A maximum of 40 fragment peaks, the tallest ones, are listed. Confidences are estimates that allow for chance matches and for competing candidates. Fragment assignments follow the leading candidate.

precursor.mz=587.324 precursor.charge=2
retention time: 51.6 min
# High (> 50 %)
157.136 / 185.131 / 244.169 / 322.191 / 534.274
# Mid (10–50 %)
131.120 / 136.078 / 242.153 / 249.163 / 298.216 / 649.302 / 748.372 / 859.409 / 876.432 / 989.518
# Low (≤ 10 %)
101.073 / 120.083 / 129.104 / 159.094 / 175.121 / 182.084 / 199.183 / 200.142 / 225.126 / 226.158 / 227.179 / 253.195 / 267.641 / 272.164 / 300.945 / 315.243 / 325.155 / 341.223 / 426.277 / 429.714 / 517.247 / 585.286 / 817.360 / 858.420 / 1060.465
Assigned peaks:
mz,ion
175.12,y1
322.19,y2
534.27,y4
649.30,y5
325.16,y5++
748.37,y6
876.43,y7
989.52,y8
185.13,b2
298.22,b3
426.28,b4
517.25,y4-NH3
858.42,y7-H2O
859.41,y7-NH3
429.71,y7-H2O++
157.14,a2
199.18,int LL-CO
227.18,int LL
242.15,int LQ
341.22,int LQV
101.07,immonium Q
120.08,immonium F
Top candidate: ALLQVDPDFR
Probability: 99%
Theoretical neutral mass: 1172.6190 Da | Share of listed intensity explained: 77% | Source protein: Small ribosomal subunit protein uS9 (rpsI, A0AAW9JXT7) | Protein positions: 86-95 | Organism: Carnobacterium maltaromaticum | Precursor neutral mass: 1172.633 Da

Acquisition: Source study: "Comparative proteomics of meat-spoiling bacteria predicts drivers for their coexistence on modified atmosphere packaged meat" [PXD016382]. Experimental condition: material: bacterial cells; medium: meat simulation medium; time: exponential growth phase. The proteins were cleaved with trypsin. MS2 spectra: HCD, acquired on Q Exactive HF-X.